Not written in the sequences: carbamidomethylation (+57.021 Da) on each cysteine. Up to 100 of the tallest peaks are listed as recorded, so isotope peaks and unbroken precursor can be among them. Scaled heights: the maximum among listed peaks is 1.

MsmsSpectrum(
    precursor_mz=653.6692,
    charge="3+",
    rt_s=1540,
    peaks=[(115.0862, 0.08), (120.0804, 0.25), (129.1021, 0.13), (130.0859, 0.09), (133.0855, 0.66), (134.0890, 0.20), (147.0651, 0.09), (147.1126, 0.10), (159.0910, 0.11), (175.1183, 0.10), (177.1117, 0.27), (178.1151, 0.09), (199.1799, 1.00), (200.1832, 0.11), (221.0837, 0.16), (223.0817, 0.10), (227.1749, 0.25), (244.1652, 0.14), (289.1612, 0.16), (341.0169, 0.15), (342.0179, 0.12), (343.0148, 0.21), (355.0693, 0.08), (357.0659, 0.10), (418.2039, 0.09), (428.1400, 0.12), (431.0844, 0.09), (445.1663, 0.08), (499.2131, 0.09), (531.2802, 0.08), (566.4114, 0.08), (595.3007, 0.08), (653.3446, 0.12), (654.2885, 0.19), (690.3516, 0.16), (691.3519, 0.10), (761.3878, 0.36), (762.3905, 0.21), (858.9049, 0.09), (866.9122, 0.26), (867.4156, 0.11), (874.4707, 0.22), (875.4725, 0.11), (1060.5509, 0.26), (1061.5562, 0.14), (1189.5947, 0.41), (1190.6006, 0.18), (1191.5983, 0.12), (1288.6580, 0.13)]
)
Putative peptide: LIGSDNAVEWIASGKENR (secure)
Molecular formula: C84H135N25O29; Calculated mass: 1957.9858 Da; Error: +0.0 ppm; Share of listed intensity explained: 54%; Order taken from the database: G3-A7, S13-K15
Annotated peaks: {"159.0910": "imm W", "175.1183": "y1", "199.1799": "a2", "200.1832": "a2 M+1", "227.1749": "b2", "289.1612": "y2", "418.2039": "y3", "595.3007": "y10++", "690.3516": "y6", "691.3519": "y6 M+1", "761.3878": "y7", "762.3905": "y7 M+1", "866.9122": "y16++", "867.4156": "y16++ M+1", "874.4707": "y8", "875.4725": "y8 M+1", "1060.5509": "y9", "1061.5562": "y9 M+1", "1189.5947": "y10", "1190.6006": "y10 M+1", "1191.5983": "y10 M+2", "1288.6580": "y11"}

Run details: Experimental condition: material: biological traces on historical clothing; extract: SDS-PAGE single band, trypsin digest. The peptides come from proteins digested with trypsin. Run on Orbitrap Astral.